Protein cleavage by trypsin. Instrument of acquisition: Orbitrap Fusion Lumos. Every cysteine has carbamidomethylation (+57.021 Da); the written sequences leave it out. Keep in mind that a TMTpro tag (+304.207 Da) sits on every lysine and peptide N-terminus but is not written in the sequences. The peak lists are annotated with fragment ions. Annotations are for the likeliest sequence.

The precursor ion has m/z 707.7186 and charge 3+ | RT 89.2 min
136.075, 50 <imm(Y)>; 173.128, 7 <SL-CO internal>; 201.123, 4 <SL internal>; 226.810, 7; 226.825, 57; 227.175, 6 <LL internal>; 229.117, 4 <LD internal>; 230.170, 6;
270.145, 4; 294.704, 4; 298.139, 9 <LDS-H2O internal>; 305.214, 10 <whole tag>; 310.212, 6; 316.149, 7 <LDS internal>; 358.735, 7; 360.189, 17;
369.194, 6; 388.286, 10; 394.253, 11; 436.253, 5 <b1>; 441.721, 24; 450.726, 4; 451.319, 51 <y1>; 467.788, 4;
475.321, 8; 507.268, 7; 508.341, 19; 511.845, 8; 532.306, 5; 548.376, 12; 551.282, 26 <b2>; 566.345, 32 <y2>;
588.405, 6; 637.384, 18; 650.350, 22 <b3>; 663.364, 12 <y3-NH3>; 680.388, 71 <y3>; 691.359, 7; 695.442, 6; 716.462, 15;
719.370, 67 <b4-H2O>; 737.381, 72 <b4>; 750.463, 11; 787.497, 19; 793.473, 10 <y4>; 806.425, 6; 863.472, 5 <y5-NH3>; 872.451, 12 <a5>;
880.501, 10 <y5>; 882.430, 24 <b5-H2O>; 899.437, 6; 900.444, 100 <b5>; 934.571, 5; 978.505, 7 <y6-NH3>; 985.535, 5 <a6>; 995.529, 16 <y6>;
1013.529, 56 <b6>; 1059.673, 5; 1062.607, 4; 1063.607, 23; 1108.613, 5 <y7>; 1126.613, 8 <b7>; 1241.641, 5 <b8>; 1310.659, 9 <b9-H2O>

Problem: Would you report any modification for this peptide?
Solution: Nope.

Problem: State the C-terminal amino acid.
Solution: Lysine (K)

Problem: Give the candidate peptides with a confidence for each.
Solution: MDVSYLLDSLNDK
Confidence: 0.99
Likely co-fragmented peptide: LGIQAFEPVLIEGK, 3+, precursor 708.10. Ions: 475.32 = b2 | 508.34 = y2 | 588.41 = b3 | 637.38 = y3 | 716.46 = b4 | 750.46 = y4 | 787.50 = b5 | 934.57 = b6 | 1059.67 = y7 | 1063.61 = b7